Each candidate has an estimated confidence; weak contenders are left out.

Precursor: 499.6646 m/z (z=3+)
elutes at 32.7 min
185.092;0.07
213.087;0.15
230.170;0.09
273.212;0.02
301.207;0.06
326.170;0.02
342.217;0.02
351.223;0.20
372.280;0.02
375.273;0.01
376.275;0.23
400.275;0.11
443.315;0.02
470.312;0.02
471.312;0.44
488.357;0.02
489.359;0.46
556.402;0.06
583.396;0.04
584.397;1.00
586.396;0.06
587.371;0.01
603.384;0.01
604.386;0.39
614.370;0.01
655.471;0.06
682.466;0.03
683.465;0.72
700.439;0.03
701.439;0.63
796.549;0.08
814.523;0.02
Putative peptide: (+229.16)-AVALVLPN(+0.98)LK(+229.16)
Confidence: 0.99
Mods: a TMT 6/10/11-plex tag on the N-terminus, deamidation on N8 and a TMT 6/10/11-plex tag on K10
Formula: C65[13C]8H127N13[15N]2O17
Calculated monoisotopic mass: 1495.9743 Da
Error: -1.6 ppm
Share of listed intensity explained: 95%
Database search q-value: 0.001
Interpreted peaks: 584.397 b4 | 683.465 b5 | 701.439 y4 | 489.359 y2 | 471.312 b3 | 604.386 y3 | 376.275 y1 | 351.223 y4 2+ | 213.087 PN(+0.98) internal | 400.275 b2 | 230.170 whole tag | 796.549 b6 | 185.092 PN(+0.98)-CO internal | 655.471 a5 | 556.402 a4 | 301.207 b1 | 326.170 LPN(+0.98) internal | 372.280 a2 | 814.523 y5 | 443.315 a3 | 273.212 a1

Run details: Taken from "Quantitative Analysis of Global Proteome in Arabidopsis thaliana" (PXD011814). The sample was sourced from Arabidopsis thaliana. Experimental condition: material: seedling. Digestion: trypsin. Which instrument and fragmentation? Q Exactive and HCD.